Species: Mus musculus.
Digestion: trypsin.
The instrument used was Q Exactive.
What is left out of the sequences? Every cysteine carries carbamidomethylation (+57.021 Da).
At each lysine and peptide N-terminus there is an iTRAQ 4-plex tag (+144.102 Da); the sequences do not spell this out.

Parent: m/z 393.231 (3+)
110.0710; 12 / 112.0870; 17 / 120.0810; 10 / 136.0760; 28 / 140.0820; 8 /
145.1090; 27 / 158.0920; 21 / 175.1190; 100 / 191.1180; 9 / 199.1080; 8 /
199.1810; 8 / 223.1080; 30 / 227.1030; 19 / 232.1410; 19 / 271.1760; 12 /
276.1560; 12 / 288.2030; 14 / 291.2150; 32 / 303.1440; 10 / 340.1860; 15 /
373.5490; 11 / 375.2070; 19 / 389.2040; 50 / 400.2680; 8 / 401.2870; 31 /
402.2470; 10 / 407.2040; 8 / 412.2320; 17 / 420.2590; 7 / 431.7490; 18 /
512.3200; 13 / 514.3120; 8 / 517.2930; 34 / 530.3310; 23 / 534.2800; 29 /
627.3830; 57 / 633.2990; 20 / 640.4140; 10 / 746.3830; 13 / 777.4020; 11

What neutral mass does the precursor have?
In daltons, 1176.671, from (m/z − 1.00728) × 3.

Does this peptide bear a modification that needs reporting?
No, none to report.

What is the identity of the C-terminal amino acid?
R (arginine).

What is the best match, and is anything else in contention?
SYRPELIR
ID confidence: 99%

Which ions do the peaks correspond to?
m/z 112.09: immonium R-NH3
m/z 136.08: immonium Y
m/z 145.11: cleaved tag
m/z 158.09: y1-NH3+
m/z 175.12: y1+
m/z 199.11: PE-CO internal
m/z 227.10: PE internal
m/z 232.14: b1+
m/z 271.18: y2-NH3+
m/z 276.16: b3++
m/z 288.20: y2+
m/z 340.19: PEL internal
m/z 389.20: b5++
m/z 401.29: y3+
m/z 512.32: y4-H2O+
m/z 530.33: y4+
m/z 534.28: b3-NH3+
m/z 627.38: y5+
m/z 777.40: b5+

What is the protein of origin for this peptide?
D-aminoacyl-tRNA deacylase 1 (Dtd1, Q9DD18), residues 116 to 123.

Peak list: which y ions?
y1, y2, y3, y4 and y5.